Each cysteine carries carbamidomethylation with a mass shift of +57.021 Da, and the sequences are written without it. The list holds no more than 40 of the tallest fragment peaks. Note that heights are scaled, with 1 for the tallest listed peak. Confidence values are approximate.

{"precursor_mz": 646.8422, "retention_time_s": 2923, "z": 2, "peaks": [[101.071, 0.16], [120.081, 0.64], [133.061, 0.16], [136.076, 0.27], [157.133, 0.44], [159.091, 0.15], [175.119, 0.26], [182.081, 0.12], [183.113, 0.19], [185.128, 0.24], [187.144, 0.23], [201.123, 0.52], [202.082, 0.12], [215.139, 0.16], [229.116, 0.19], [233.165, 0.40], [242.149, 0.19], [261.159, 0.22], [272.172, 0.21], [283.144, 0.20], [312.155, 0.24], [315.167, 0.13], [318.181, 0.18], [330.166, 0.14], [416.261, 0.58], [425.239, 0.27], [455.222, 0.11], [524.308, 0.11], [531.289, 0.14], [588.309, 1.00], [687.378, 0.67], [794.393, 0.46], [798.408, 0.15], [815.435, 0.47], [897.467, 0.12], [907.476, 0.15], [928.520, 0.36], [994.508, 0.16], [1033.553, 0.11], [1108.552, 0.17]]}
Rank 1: ALNSLFNNFPR - 99%
Modifications: none
Elemental formula: C59H89N17O16
Calculated mass: 1291.6673 Da
Backbone bonds with an ion: 6 of 10
Precursor neutral mass: 1291.670 Da
Order taken from the database: A1-L2, F6-F9
Explained peaks: 120.081 -> Imm-F, 157.133 -> a2, 175.119 -> y1, 185.128 -> b2, 272.172 -> y2, 315.167 -> internal-LNS, 794.393 -> y6, 907.476 -> y7, 994.508 -> y8, 1108.552 -> y9

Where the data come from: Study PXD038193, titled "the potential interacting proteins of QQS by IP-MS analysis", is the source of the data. Sample origin: Arabidopsis thaliana. Sample conditions: material: anthers; time: flower stage 12-15; genotype: QQS overexpression (35S:QQS-Flag); extract: anti-FLAG immunoprecipitation. Proteins were subjected to digestion with trypsin. Setup: LTQ, HCD.